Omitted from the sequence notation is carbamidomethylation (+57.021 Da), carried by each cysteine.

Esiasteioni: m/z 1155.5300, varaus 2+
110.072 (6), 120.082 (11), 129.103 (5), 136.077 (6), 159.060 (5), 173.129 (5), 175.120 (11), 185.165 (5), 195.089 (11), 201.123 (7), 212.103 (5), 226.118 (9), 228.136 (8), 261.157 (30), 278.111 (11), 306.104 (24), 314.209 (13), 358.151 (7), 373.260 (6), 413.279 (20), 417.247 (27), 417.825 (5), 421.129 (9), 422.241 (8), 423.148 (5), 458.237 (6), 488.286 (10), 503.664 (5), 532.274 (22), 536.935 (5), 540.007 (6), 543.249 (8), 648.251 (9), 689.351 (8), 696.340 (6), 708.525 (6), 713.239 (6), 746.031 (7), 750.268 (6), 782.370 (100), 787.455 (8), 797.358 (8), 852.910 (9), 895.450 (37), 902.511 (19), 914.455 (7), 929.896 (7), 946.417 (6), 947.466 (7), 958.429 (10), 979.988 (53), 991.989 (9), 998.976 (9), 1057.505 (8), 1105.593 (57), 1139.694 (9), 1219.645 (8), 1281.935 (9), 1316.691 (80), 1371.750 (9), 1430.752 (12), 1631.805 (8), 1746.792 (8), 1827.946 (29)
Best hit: [Acetyl]-MYDLNSNNPNPIISYDGVNK - 90%
Chemical formula: C100H152N26O35S; Calculated mass: 2309.0634 Da; Precursor mass error: -7.8 ppm; Bonds covered: 9 of 19; Protein match: Target of rapamycin complex subunit LST8 (MLST8, Q9BVC4); Taxon: Homo sapiens; Neutral mass: 2309.045 Da
Matched peaks: 129.103: y(1)-H2O, 136.077: imm. Y, 173.129: internal IS-CO, 201.123: internal IS, 212.103: internal NP, 228.136: internal LN, 261.157: y(2), 314.209: internal IIS, 417.247: y(4), 422.241: internal PNPI, 532.274: y(5), 689.351: internal PIISYD, 782.370: y(7), 895.450: y(8), 1105.593: y(10), 1219.645: y(11), 1316.691: y(12), 1631.805: y(15)

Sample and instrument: Sample: Homo sapiens. Proteolysis: trypsin. Which fragmentation method? HCD.